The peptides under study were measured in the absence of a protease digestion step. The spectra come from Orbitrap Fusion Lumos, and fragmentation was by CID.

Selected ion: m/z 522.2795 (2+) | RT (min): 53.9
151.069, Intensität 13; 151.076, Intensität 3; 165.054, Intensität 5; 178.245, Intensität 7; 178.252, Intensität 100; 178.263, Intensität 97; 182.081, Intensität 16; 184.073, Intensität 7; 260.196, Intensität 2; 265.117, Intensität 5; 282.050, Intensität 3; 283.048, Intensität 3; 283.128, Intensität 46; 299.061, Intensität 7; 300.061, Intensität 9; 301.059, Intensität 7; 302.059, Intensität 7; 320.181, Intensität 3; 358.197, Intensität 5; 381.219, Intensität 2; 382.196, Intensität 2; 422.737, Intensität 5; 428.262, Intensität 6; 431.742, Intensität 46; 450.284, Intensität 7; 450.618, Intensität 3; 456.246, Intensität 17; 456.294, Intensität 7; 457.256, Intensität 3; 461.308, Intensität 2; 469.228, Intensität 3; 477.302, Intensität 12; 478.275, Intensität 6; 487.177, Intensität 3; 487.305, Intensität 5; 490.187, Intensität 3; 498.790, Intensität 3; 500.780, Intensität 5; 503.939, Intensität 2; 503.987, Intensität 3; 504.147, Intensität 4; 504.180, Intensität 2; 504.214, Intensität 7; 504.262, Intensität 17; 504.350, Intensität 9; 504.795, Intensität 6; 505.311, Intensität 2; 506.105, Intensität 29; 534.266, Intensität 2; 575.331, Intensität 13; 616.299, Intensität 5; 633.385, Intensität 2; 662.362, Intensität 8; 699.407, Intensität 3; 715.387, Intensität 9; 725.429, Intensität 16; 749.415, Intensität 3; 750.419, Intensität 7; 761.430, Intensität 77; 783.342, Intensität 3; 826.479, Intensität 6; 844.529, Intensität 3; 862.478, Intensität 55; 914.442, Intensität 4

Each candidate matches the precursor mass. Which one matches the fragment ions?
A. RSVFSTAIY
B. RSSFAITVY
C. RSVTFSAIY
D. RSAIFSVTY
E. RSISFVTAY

Option D: RSAIFSVTY. In terms of matched b and y ions, the counts are 3 for A, 5 for B, 3 for C, 12 for D and 3 for E.

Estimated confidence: 99%
Assigned peaks:
- b7, 761.430
- b8, 862.478
- b8 2+, 431.742
- y2, 283.128
- y1, 182.081
- b5, 575.331
- b6, 662.362
- b4, 428.262
- y2-H2O, 265.117
- b8-H2O 2+, 422.737
- y5, 616.299
- y4, 469.228
- b7 2+, 381.219
- y3, 382.196